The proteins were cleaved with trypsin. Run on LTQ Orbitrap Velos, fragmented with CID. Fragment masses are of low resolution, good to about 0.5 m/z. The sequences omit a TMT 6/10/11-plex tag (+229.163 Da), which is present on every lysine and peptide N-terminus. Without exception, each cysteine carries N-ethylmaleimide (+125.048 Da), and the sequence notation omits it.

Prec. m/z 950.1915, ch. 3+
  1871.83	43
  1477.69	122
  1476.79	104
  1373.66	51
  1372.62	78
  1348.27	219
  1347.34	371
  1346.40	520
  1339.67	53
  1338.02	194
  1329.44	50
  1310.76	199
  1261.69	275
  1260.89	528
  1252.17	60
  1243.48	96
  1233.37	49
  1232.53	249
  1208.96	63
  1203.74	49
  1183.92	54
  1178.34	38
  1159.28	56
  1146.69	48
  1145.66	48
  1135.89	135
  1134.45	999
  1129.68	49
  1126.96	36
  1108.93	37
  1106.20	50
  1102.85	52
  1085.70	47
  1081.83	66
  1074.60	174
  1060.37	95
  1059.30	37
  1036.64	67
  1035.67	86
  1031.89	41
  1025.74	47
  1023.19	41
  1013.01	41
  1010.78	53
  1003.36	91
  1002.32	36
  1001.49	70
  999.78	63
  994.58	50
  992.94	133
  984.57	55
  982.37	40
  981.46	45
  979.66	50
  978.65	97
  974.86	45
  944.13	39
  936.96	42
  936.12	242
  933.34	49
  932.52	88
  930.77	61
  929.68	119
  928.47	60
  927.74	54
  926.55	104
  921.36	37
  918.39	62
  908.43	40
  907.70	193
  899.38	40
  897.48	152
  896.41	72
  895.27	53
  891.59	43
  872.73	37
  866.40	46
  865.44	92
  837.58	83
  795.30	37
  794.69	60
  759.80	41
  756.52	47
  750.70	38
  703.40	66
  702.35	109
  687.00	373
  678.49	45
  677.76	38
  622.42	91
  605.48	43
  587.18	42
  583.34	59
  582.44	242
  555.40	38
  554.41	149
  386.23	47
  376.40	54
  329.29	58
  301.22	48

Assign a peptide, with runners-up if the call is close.
VGPVPWLGPQTDEAIKGLCER
Confidence: 0.99

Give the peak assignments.
301.22: a1; 329.29: b1; 386.23: b2; 554.41: a4; 582.44: b4; 583.34: b4 M+1; 687.00: y9^2+; 702.35: y5; 837.58: a6; 865.44: b6; 866.40: b6 M+1; 907.70: y13^2+; 936.12: y14^2+; 978.65: b7; 979.66: b7 M+1; 992.94: y15^2+; 1035.67: b8; 1036.64: b8 M+1; 1074.60: b16^2+; 1085.70: y16^2+; 1102.85: b17^2+; 1134.45: y17^2+; 1159.28: b18^2+; 1232.53: y19^2+; 1260.89: y20^2+; 1338.02: b20^2+; 1476.79: b12

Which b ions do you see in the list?
b1, b2, b4, b6, b7, b8, b12, b16, b17, b18 and b20.

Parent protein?
Ferrochelatase, mitochondrial (Fech, P22315), residues 304 to 324.